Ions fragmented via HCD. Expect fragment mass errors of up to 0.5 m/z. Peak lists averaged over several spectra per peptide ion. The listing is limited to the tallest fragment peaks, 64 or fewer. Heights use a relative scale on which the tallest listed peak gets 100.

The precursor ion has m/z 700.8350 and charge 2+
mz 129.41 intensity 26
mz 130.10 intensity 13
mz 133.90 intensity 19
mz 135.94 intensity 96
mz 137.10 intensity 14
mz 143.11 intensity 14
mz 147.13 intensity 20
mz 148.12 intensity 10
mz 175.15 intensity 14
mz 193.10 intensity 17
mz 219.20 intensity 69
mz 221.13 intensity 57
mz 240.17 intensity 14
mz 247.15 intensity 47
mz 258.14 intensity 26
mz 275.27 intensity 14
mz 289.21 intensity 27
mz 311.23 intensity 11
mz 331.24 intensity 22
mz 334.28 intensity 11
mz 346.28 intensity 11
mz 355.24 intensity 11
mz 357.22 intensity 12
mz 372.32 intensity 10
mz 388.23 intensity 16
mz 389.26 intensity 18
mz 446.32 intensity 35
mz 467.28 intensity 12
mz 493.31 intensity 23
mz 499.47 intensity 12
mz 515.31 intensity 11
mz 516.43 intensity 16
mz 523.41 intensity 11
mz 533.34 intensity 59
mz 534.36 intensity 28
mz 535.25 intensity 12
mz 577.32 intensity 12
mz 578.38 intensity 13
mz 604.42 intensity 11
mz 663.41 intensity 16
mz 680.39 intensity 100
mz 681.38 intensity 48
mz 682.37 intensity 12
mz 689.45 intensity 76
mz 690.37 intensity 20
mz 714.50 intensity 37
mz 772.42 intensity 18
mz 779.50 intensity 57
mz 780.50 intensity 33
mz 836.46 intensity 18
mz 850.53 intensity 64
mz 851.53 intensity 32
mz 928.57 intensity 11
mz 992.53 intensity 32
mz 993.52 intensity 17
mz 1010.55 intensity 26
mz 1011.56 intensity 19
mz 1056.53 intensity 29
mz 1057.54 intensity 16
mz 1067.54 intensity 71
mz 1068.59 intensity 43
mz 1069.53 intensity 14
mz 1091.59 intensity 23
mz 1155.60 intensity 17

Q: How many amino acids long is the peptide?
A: Its length is 13 residues.

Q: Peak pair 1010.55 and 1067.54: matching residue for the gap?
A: Difference 56.99, in line with glycine (G) (residue mass 57.02).

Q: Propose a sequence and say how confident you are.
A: YGLGC(cam)AVFSGNQK
How sure: 99%

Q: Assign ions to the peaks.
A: y1 = 147.13 | a2 = 193.10 | b2 = 221.13 | y2 = 275.27 | b3 = 334.28 | y3 = 389.26 | y4 = 446.32 | y5-H2O = 515.31 | y5 = 533.34 | y5 iso1 = 534.36 | y6-NH3 = 663.41 | y6 = 680.39 | y6 iso1 = 681.38 | y7 = 779.50 | y7 iso1 = 780.50 | y8 = 850.53 | y8 iso1 = 851.53 | y9 = 1010.55 | y9 iso1 = 1011.56 | y10 = 1067.54 | y10 iso1 = 1068.59